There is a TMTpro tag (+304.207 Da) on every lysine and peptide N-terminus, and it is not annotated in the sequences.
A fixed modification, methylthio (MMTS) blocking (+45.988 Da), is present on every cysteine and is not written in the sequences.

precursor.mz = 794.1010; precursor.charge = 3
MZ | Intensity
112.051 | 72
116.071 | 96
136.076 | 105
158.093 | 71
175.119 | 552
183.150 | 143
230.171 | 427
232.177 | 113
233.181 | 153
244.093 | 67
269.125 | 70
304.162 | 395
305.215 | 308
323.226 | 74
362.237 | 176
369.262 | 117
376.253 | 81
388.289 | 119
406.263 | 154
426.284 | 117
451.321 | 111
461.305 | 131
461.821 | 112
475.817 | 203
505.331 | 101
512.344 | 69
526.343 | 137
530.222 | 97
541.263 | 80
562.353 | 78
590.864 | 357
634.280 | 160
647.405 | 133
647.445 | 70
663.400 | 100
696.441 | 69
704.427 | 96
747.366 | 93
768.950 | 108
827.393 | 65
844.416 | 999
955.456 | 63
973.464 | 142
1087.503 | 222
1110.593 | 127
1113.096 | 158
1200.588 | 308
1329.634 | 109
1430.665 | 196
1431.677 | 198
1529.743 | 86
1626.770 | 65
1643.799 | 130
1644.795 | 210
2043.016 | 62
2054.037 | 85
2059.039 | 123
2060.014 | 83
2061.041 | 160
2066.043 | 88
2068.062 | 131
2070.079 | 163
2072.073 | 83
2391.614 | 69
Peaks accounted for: y1 at 175.119; y2 at 304.162; y5 at 634.280; y6 at 747.366; y7 at 844.416; y8 at 973.464; y9 at 1087.503; y10 at 1200.588; y11 at 1329.634; y12 at 1430.665; y13 at 1529.743; y14 at 1643.799; b1²⁺ at 369.262; b2²⁺ at 426.284; b3²⁺ at 475.817; b4²⁺ at 526.343; b5²⁺ at 590.864; b6²⁺ at 647.405; b7²⁺ at 704.427; b8²⁺ at 768.950; y1-NH3 at 158.093; y4-NH3 at 530.222; y7-NH3 at 827.393; y8-H2O at 955.456; y14-NH3 at 1626.770; internal-NE at 244.093; internal-PLSNE at 541.263; cleaved tag at 305.215; y12 13C at 1431.677; y14 13C at 1644.795
Candidate sequences: {"KNVTELNEPLSNEER": "near certain"}
Mods: only the fixed ones
Elemental formula: C89[13C]14H172N24[15N]4O35
Calculated mass: 2379.2891 Da
Error: -3.3 ppm
Explained intensity: 60%
Backbone bonds with an ion: 12 of 14
Protein match: 14-3-3 protein gamma (YWHAG, P61981)
Residues: 28-42
Peptide ends: one end was not made by the enzyme

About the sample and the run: In terms of species, the sample is from Homo sapiens. Experimental condition: strain: LNCaP; material: nuclear lysate. The protein sample was treated with trypsin for digestion. Precursors were fragmented using HCD; instrument: Orbitrap Exploris 480.